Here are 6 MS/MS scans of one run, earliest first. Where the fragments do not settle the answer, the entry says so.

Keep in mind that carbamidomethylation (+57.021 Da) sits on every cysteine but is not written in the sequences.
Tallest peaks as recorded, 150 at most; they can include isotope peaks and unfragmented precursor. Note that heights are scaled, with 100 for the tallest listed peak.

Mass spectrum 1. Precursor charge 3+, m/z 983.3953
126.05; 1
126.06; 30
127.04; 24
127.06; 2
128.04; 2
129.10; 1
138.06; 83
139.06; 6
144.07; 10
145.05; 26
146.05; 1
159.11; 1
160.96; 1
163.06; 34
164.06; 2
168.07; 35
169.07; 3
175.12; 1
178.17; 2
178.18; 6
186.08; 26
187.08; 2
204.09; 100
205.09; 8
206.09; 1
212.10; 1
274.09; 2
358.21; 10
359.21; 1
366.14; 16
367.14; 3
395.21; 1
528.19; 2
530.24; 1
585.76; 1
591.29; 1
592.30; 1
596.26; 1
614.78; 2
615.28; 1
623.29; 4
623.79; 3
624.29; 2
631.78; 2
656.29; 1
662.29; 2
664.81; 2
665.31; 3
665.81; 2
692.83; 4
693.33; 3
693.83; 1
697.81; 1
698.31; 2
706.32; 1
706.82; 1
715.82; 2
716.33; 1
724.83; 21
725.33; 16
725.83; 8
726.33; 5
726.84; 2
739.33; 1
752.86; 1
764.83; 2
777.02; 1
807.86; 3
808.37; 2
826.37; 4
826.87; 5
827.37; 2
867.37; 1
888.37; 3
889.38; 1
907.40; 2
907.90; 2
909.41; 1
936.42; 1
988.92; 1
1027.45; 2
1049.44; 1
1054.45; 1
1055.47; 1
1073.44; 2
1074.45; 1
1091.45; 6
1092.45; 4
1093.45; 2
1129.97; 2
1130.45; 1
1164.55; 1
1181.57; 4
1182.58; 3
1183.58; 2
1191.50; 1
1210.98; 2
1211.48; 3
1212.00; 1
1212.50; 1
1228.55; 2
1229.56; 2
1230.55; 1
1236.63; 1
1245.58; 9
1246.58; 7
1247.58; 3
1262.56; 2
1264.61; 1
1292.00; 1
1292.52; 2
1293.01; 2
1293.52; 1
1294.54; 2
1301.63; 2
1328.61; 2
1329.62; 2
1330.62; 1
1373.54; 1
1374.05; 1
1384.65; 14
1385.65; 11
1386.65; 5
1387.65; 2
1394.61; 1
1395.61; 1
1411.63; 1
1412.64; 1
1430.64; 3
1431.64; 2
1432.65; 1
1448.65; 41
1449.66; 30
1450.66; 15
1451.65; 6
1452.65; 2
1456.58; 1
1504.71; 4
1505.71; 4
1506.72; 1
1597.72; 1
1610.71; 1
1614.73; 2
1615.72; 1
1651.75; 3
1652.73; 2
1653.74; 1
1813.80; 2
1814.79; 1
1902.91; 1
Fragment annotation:
- 358.21: y3
- 530.24: y9²⁺
- 395.21: b4
- 656.29: b6
- 888.37: b8
- 129.10: y1-H2O
- 693.33: b7-CH4SO
- 739.33: b7-H2O
- 159.11: a2
- 138.06: HexNAc fragment
- 144.07: HexNAc fragment
- 168.07: HexNAc-2H2O
- 186.08: HexNAc-H2O
- 204.09: HexNAc
- 366.14: HexHexNAc
- 528.19: Hex2HexNAc
- 623.29: Y0²⁺
- 724.83: Y1²⁺
- 826.37: Y2²⁺
- 907.40: Y3²⁺
- 1245.58: Y0
- 1448.65: Y1
- 1651.75: Y2
- 1813.80: Y3
- 212.10: int. PN
- 139.06: HexNAc fragment isotope
- 169.07: HexNAc-2H2O isotope
- 187.08: HexNAc-H2O isotope
- 205.09: HexNAc isotope
- 206.09: HexNAc 2nd isotope
- 359.21: y3 isotope
- 367.14: HexHexNAc isotope
- 623.79: Y0²⁺ isotope
- 624.29: Y0²⁺ 2nd isotope
- 725.33: Y1²⁺ isotope
- 725.83: Y1²⁺ 2nd isotope
- 726.33: Y1²⁺ 3rd isotope
- 826.87: Y2²⁺ isotope
- 827.37: Y2²⁺ 2nd isotope
- 889.38: b8 isotope
- 907.90: Y3²⁺ isotope
- 1246.58: Y0 isotope
- 1247.58: Y0 2nd isotope
- 1449.66: Y1 isotope
- 1450.66: Y1 2nd isotope
- 1451.65: Y1 3rd isotope
- 1814.79: Y3 isotope
Interpretation: SVAHN(HexNAc2Hex8)M(ox)TMPNK
How sure: 90%

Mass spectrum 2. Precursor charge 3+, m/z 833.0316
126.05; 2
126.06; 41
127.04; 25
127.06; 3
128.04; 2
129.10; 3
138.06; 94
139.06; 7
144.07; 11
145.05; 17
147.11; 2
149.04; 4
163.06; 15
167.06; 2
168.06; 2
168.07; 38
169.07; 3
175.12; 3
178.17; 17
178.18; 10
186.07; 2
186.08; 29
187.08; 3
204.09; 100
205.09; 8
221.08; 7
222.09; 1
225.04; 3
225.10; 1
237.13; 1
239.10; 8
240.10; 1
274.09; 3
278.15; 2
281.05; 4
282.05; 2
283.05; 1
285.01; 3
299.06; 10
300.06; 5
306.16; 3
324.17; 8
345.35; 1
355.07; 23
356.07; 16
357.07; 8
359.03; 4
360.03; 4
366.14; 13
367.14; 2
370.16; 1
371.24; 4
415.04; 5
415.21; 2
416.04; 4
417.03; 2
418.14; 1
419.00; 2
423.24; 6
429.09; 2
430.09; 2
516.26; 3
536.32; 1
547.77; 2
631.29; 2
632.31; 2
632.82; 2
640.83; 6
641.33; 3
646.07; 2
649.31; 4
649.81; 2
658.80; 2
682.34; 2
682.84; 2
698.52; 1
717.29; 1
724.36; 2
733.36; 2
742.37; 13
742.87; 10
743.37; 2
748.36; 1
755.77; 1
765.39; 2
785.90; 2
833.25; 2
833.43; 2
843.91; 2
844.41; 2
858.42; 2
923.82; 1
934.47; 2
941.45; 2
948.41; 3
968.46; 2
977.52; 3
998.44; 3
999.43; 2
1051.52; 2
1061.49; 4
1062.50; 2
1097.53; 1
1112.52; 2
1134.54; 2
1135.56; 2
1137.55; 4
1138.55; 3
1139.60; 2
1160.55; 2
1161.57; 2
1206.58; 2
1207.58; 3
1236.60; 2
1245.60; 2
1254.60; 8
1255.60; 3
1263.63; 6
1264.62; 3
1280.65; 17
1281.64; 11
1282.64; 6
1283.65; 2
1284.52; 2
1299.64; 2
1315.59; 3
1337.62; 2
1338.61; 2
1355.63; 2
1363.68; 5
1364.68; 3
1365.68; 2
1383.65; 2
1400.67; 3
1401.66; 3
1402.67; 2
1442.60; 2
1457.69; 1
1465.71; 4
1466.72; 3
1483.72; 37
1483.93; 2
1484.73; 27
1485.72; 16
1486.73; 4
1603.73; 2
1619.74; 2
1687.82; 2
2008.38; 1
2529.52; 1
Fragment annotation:
- 147.11: y1
- 278.15: y2
- 415.21: y3
- 516.26: y4
- 631.29: y5
- 858.42: y7
- 547.77: y9²⁺
- 324.17: b3
- 423.24: b4
- 536.32: b5
- 765.39: b7
- 1134.54: b10
- 129.10: y1-H2O
- 306.16: b3-H2O
- 138.06: HexNAc fragment
- 144.07: HexNAc fragment
- 168.07: HexNAc-2H2O
- 186.08: HexNAc-H2O
- 204.09: HexNAc
- 366.14: HexHexNAc
- 640.83: Y0²⁺
- 742.37: Y1²⁺
- 843.91: Y2²⁺
- 1280.65: Y0
- 1483.72: Y1
- 225.10: int. SH
- 237.13: int. HV
- 370.16: int. THM
- 139.06: HexNAc fragment isotope
- 169.07: HexNAc-2H2O isotope
- 187.08: HexNAc-H2O isotope
- 205.09: HexNAc isotope
- 367.14: HexHexNAc isotope
- 641.33: Y0²⁺ isotope
- 742.87: Y1²⁺ isotope
- 743.37: Y1²⁺ 2nd isotope
- 844.41: Y2²⁺ isotope
- 1281.64: Y0 isotope
- 1282.64: Y0 2nd isotope
- 1283.65: Y0 3rd isotope
- 1484.73: Y1 isotope
- 1485.72: Y1 2nd isotope
- 1486.73: Y1 3rd isotope
Interpretation: VSHVLN(HexNAc2Hex5)DTHMK
How sure: 90%

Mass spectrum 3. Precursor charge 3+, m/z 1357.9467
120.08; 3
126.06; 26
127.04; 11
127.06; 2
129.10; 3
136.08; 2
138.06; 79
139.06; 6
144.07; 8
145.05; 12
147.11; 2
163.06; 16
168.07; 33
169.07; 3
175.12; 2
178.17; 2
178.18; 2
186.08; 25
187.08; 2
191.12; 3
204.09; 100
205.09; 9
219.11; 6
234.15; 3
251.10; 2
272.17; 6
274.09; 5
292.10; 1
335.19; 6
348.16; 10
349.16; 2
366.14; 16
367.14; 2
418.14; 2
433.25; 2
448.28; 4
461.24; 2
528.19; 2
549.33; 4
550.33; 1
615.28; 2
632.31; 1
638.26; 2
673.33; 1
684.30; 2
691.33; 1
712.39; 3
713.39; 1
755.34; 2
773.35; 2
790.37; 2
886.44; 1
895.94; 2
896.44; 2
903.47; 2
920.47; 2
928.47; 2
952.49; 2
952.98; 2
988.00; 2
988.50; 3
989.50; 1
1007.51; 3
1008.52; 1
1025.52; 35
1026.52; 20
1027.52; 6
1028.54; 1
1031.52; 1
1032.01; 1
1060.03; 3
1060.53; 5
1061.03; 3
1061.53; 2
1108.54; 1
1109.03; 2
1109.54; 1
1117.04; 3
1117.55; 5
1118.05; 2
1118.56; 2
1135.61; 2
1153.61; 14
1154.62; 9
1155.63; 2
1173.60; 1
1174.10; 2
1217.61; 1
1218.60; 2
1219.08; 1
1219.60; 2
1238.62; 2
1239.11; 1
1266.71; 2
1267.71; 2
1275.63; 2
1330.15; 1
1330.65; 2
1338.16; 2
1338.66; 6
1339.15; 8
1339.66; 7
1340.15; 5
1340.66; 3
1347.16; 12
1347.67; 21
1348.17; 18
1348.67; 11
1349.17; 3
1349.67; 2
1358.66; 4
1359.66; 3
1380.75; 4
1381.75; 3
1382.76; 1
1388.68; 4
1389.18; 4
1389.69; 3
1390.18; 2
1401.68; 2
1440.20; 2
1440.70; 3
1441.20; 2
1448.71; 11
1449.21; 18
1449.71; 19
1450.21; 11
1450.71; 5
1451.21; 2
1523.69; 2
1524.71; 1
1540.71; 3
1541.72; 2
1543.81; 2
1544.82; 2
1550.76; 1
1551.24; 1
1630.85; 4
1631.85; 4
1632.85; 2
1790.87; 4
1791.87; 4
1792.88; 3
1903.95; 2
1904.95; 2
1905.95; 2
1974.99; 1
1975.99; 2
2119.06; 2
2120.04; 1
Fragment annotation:
- 147.11: y1
- 234.15: y2
- 335.19: y3
- 448.28: y4
- 549.33: y5
- 712.39: y6
- 928.47: y8
- 1025.52: y9
- 1153.61: y10
- 1266.71: y11
- 1380.75: y12
- 1543.81: y13
- 1630.85: y14
- 1790.87: y15
- 895.94: y15²⁺
- 1903.95: y16
- 952.49: y16²⁺
- 1974.99: y17
- 988.00: y17²⁺
- 1031.52: y18²⁺
- 2119.06: y19
- 1060.03: y19²⁺
- 1117.04: y20²⁺
- 1173.60: y21²⁺
- 219.11: b2
- 348.16: b3
- 461.24: b4
- 632.31: b6
- 790.37: b8
- 903.47: b9
- 1540.71: b14
- 129.10: y1-H2O
- 1007.51: y9-H2O
- 1135.61: y10-H2O
- 1108.54: y20-NH3²⁺
- 615.28: b6-NH3
- 773.35: b8-NH3
- 886.44: b9-NH3
- 1523.69: b14-NH3
- 191.12: a2
- 433.25: a4
- 138.06: HexNAc fragment
- 144.07: HexNAc fragment
- 168.07: HexNAc-2H2O
- 186.08: HexNAc-H2O
- 204.09: HexNAc
- 366.14: HexHexNAc
- 528.19: Hex2HexNAc
- 1347.16: Y0²⁺
- 1448.71: Y1²⁺
- 251.10: int. SY
- 691.33: int. PSEYTL
- 120.08: immonium F
- 136.08: immonium Y
- 139.06: HexNAc fragment isotope
- 169.07: HexNAc-2H2O isotope
- 187.08: HexNAc-H2O isotope
- 205.09: HexNAc isotope
- 349.16: b3 isotope
- 367.14: HexHexNAc isotope
- 550.33: y5 isotope
- 713.39: y6 isotope
- 896.44: y15²⁺ isotope
- 952.98: y16²⁺ isotope
- 988.50: y17²⁺ isotope
- 1008.52: y9-H2O isotope
- 1026.52: y9 isotope
- 1027.52: y9 2nd isotope
- 1060.53: y19²⁺ isotope
- 1061.03: y19²⁺ 2nd isotope
- 1061.53: y19²⁺ 3rd isotope
- 1109.03: y20-NH3²⁺ isotope
- 1109.54: y20-NH3²⁺ 2nd isotope
- 1117.55: y20²⁺ isotope
- 1118.05: y20²⁺ 2nd isotope
- 1118.56: y20²⁺ 3rd isotope
- 1154.62: y10 isotope
- 1155.63: y10 2nd isotope
- 1174.10: y21²⁺ isotope
- 1267.71: y11 isotope
- 1347.67: Y0²⁺ isotope
- 1348.17: Y0²⁺ 2nd isotope
- 1348.67: Y0²⁺ 3rd isotope
- 1381.75: y12 isotope
- 1382.76: y12 2nd isotope
- 1449.21: Y1²⁺ isotope
- 1449.71: Y1²⁺ 2nd isotope
- 1450.21: Y1²⁺ 3rd isotope
- 1541.72: b14 isotope
- 1544.82: y13 isotope
- 1631.85: y14 isotope
- 1632.85: y14 2nd isotope
- 1791.87: y15 isotope
- 1792.88: y15 2nd isotope
- 1904.95: y16 isotope
- 1905.95: y16 2nd isotope
- 1975.99: y17 isotope
Interpretation: FAEINGSALCSYNIKPSEYTLTSK plus an N-glycan near 1379 Da; its composition is open
How sure: 90%

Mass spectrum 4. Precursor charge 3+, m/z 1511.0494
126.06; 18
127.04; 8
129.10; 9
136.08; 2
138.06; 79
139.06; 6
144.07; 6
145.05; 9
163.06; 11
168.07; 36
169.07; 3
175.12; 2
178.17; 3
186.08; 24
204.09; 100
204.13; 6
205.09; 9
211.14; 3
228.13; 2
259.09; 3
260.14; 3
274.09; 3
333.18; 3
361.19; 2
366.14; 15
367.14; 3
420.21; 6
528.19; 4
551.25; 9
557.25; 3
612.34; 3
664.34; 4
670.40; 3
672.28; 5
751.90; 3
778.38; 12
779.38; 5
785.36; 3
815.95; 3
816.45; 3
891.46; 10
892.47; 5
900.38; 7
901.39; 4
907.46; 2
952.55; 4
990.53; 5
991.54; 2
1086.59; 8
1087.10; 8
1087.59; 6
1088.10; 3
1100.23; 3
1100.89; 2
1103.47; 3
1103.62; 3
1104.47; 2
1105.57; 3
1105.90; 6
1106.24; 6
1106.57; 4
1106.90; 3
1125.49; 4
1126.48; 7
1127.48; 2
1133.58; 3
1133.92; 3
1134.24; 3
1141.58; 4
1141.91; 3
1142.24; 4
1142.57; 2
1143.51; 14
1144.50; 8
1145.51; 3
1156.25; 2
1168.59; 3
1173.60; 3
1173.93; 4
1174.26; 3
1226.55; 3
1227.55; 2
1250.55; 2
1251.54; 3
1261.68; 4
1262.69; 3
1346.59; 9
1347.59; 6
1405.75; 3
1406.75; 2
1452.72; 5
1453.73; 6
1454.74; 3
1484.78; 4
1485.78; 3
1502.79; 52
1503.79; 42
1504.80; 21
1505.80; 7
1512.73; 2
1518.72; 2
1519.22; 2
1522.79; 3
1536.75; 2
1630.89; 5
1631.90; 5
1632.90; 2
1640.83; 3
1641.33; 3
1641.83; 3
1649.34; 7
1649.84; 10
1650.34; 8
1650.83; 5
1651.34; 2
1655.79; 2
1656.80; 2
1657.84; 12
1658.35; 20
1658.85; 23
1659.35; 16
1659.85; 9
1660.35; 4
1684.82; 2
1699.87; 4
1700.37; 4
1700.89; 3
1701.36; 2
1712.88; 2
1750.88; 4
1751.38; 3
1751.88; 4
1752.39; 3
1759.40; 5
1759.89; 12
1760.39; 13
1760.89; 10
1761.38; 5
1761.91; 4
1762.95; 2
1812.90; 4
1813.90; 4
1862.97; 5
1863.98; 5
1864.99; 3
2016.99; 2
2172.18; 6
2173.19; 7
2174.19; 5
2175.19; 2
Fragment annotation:
- 204.13: y2
- 333.18: y3
- 420.21: y4
- 551.25: y5
- 664.34: y6
- 778.38: y7
- 891.46: y8
- 990.53: y9
- 1103.62: y10
- 1261.68: y12
- 1405.75: y14
- 1502.79: y15
- 751.90: y15²⁺
- 1630.89: y16
- 815.95: y16²⁺
- 1862.97: y18
- 2172.18: y21
- 1086.59: y21²⁺
- 557.25: b5
- 672.28: b6
- 785.36: b7
- 900.38: b8
- 1143.51: b10
- 1452.72: b13
- 1684.82: b15
- 1812.90: b16
- 129.10: y1-H2O
- 1484.78: y15-H2O
- 1125.49: b10-H2O
- 1126.48: b10-NH3
- 1656.80: a15
- 138.06: HexNAc fragment
- 144.07: HexNAc fragment
- 168.07: HexNAc-2H2O
- 186.08: HexNAc-H2O
- 204.09: HexNAc
- 366.14: HexHexNAc
- 528.19: Hex2HexNAc
- 1105.57: Y0³⁺
- 1657.84: Y0²⁺
- 1759.40: Y1²⁺
- 211.14: int. PL
- 228.13: int. IN
- 260.14: int. MK
- 361.19: int. TMK
- 670.40: int. PLVTMK
- 139.06: HexNAc fragment isotope
- 169.07: HexNAc-2H2O isotope
- 205.09: HexNAc isotope
- 367.14: HexHexNAc isotope
- 779.38: y7 isotope
- 816.45: y16²⁺ isotope
- 892.47: y8 isotope
- 901.39: b8 isotope
- 991.54: y9 isotope
- 1087.10: y21²⁺ isotope
- 1087.59: y21²⁺ 2nd isotope
- 1088.10: y21²⁺ 3rd isotope
- 1105.90: Y0³⁺ isotope
- 1106.24: Y0³⁺ 2nd isotope
- 1106.57: Y0³⁺ 3rd isotope
- 1144.50: b10 isotope
- 1145.51: b10 2nd isotope
- 1262.69: y12 isotope
- 1406.75: y14 isotope
- 1453.73: b13 isotope
- 1454.74: b13 2nd isotope
- 1485.78: y15-H2O isotope
- 1503.79: y15 isotope
- 1504.80: y15 2nd isotope
- 1505.80: y15 3rd isotope
- 1631.90: y16 isotope
- 1632.90: y16 2nd isotope
- 1658.35: Y0²⁺ isotope
- 1658.85: Y0²⁺ 2nd isotope
- 1659.35: Y0²⁺ 3rd isotope
- 1759.89: Y1²⁺ isotope
- 1760.39: Y1²⁺ 2nd isotope
- 1760.89: Y1²⁺ 3rd isotope
- 1813.90: b16 isotope
- 1863.98: y18 isotope
- 1864.99: y18 2nd isotope
- 2173.19: y21 isotope
- 2174.19: y21 2nd isotope
- 2175.19: y21 3rd isotope
Interpretation: NGTHFDIDKDPLVTMKPGSGTLVINIMSEGK with an N-glycan of about 1216 Da, composition not settled
How sure: 90%

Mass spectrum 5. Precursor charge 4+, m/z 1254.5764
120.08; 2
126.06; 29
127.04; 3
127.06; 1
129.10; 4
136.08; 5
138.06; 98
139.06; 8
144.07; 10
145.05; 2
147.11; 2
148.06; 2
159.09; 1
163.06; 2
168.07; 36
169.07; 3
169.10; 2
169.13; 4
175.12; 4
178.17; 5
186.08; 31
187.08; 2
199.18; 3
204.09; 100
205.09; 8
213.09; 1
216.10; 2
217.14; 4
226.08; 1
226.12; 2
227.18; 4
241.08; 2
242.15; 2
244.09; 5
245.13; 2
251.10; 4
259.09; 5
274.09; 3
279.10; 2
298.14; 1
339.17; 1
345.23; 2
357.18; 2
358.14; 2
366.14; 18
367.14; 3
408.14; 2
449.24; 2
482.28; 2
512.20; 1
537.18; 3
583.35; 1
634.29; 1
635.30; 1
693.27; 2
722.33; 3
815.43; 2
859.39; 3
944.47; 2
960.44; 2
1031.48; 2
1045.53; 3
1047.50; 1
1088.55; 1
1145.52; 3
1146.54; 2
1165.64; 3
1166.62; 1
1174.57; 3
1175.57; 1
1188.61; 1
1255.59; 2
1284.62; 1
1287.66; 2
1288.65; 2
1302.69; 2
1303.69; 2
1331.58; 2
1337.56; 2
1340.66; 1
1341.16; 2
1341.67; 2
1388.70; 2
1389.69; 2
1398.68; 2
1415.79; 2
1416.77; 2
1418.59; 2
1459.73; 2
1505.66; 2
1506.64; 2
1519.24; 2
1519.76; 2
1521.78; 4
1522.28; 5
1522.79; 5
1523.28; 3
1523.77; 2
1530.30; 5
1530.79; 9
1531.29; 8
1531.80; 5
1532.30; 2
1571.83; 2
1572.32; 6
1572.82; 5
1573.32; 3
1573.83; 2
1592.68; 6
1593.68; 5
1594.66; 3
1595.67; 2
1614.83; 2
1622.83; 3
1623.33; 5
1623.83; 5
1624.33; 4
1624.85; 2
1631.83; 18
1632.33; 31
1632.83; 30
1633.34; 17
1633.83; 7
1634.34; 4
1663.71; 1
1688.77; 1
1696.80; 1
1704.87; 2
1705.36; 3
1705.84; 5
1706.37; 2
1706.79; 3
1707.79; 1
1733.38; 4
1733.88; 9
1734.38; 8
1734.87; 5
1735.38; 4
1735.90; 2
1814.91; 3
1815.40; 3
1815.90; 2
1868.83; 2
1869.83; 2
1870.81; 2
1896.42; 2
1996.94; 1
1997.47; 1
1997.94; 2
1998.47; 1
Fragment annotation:
- 175.12: y1
- 345.23: y3
- 482.28: y4
- 815.43: y6
- 944.47: y7
- 1045.53: y8
- 1174.57: y9
- 1287.66: y10
- 1388.70: y11
- 1459.73: y12
- 227.18: b2
- 583.35: b5
- 1165.64: b11
- 1302.69: b12
- 1415.79: b13
- 199.18: a2
- 138.06: HexNAc fragment
- 144.07: HexNAc fragment
- 168.07: HexNAc-2H2O
- 186.08: HexNAc-H2O
- 204.09: HexNAc
- 366.14: HexHexNAc
- 512.20: HexHexNAcFuc
- 1530.30: Y0²⁺
- 1631.83: Y1²⁺
- 1704.87: Y1+Fuc²⁺
- 1733.38: Y2²⁺
- 216.10: int. QD-CO
- 242.15: int. LQ
- 244.09: int. QD
- 357.18: int. LQD
- 120.08: immonium F
- 159.09: immonium W
- 139.06: HexNAc fragment isotope
- 169.07: HexNAc-2H2O isotope
- 187.08: HexNAc-H2O isotope
- 205.09: HexNAc isotope
- 367.14: HexHexNAc isotope
- 1175.57: y9 isotope
- 1288.65: y10 isotope
- 1303.69: b12 isotope
- 1530.79: Y0²⁺ isotope
- 1531.29: Y0²⁺ 2nd isotope
- 1531.80: Y0²⁺ 3rd isotope
- 1632.33: Y1²⁺ isotope
- 1632.83: Y1²⁺ 2nd isotope
- 1633.34: Y1²⁺ 3rd isotope
- 1705.36: Y1+Fuc²⁺ isotope
- 1733.88: Y2²⁺ isotope
- 1734.38: Y2²⁺ 2nd isotope
- 1734.87: Y2²⁺ 3rd isotope
Interpretation: ILLQDLSSSAHHLANATLETEWFHGLR with an N-glycan of about 1956 Da, composition not settled
How sure: 90%

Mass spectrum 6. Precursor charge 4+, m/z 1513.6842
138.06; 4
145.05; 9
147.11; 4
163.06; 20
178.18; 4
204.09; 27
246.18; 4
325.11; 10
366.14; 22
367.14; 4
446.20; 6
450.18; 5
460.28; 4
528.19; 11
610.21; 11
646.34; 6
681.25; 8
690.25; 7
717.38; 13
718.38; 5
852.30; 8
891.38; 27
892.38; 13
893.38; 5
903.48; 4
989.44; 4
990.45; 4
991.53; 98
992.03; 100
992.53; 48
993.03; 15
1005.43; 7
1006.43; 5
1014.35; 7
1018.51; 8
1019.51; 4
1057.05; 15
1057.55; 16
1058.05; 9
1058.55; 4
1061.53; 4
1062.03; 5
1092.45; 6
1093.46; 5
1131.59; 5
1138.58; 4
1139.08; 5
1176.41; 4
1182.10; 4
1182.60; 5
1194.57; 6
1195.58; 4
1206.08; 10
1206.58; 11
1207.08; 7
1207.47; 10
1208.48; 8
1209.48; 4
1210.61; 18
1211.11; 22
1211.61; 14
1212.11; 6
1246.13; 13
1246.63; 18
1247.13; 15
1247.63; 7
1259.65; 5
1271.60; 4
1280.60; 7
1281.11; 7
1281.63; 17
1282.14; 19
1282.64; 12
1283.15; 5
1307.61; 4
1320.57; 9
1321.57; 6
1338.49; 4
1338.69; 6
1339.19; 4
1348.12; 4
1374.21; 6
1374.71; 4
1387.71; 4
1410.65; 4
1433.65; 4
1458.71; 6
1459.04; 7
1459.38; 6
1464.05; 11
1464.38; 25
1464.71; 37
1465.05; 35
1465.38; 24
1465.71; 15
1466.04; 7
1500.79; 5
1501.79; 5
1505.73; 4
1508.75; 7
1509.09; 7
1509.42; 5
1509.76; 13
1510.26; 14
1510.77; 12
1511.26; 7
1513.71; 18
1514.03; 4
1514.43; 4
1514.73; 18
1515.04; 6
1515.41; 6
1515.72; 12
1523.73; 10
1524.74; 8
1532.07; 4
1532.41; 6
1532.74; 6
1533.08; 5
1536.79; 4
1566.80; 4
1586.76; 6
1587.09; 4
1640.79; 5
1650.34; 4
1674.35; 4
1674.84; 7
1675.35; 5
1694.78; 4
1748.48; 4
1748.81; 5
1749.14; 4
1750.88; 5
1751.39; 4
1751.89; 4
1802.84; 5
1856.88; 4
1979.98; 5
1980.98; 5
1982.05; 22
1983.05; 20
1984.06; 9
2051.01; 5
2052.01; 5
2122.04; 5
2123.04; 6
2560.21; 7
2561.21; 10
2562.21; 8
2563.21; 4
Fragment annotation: no assignments
Interpretation: unknown

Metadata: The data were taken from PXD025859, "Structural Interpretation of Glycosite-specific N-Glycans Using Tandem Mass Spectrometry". Sample details: organism: Mus musculus; material: brain; treatment: untreated; extract: MAX glycopeptide enrichment. Proteolysis: trypsin. Recorded with HCD fragmentation (instrument: Orbitrap Fusion Lumos).